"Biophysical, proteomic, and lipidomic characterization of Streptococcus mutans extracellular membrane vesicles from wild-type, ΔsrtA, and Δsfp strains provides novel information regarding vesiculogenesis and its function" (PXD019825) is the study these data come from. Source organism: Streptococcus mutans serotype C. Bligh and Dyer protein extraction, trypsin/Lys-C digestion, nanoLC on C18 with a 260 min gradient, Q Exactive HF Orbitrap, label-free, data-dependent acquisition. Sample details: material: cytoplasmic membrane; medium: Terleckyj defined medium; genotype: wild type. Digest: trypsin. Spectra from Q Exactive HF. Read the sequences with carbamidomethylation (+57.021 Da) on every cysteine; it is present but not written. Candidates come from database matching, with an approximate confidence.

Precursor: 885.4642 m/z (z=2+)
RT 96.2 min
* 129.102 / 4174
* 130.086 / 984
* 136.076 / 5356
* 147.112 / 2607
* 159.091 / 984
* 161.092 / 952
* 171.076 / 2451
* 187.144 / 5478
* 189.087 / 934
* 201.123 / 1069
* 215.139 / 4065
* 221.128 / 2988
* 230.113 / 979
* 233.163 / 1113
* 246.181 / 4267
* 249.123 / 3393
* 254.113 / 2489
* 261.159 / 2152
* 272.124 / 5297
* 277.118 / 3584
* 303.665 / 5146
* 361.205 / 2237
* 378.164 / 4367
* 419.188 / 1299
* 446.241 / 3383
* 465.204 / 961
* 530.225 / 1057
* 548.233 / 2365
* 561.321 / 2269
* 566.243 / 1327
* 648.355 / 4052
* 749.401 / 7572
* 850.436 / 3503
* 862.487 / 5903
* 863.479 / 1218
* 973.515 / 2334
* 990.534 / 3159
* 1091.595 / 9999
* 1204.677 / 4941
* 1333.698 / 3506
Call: TSTFEITQLTSSLDVK
Estimated confidence: 0.99
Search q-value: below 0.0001
Precursor neutral mass: 1768.914 Da
Fragment matches:
1091.595  y10
749.401  y7
862.487  y8
187.144  int(IT-CO)
272.124  b3-H2O
1204.677  y11
378.164  int(TFE)
246.181  y2
129.102  y1-H2O
215.139  int(IT)
648.355  y6
277.118  int(FE)
249.123  int(TF)
990.534  y9
221.128  int(TF-CO)
147.112  y1
171.076  b2-H2O
548.233  b5-H2O
973.515  y9-NH3
561.321  y5
361.205  y3
566.243  b5
419.188  b4-H2O
201.123  int(SL)
130.086  y1-NH3
230.113  int(TQ)
161.092  a2
189.087  b2